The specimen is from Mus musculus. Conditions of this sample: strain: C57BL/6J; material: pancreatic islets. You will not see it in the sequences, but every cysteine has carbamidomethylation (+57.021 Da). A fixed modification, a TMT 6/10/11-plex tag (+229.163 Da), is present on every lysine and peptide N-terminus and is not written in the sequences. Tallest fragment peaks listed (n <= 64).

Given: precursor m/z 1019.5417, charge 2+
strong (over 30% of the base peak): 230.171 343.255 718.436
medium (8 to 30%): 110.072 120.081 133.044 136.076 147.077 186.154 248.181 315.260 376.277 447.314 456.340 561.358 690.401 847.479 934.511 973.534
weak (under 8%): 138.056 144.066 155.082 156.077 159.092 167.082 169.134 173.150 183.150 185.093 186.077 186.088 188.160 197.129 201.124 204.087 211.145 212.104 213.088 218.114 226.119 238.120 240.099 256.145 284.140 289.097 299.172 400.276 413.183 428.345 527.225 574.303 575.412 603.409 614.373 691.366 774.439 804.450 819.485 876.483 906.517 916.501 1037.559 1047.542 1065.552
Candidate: LLFN[+0.9840]ESMPWENAK
Confidence: very strong
Modifications: deamidation on N4
Formula: C88[13C]8H146N18[15N]2O26S
Precursor error: +2.0 ppm
Intensity explained: 70%
Backbone bonds with an ion: 12 of 12
From protein: Sodium channel protein type 7 subunit alpha (Scn7a, B1AYL1)
Location: 1110-1122
Organism: Mus musculus
Residues the ladder does not order: none
Fragment annotation: 120.081 imm. F; 159.092 imm. W; 186.088 int(NA); 230.171 whole tag; 256.145 int(PW-CO); 284.140 int(PW); 315.260 a1; 343.255 b1; 376.277 y1; 413.183 int(PWE); 428.345 a2; 447.314 y2; 456.340 b2; 527.225 int(PWEN); 561.358 y3; 575.412 a3; 603.409 b3; 690.401 y4; 718.436 b4; 819.485 a5; 847.479 b5; 876.483 y5; 906.517 a6; 916.501 b6-H2O; 934.511 b6; 973.534 y6; 1037.559 a7; 1047.542 b7-H2O; 1065.552 b7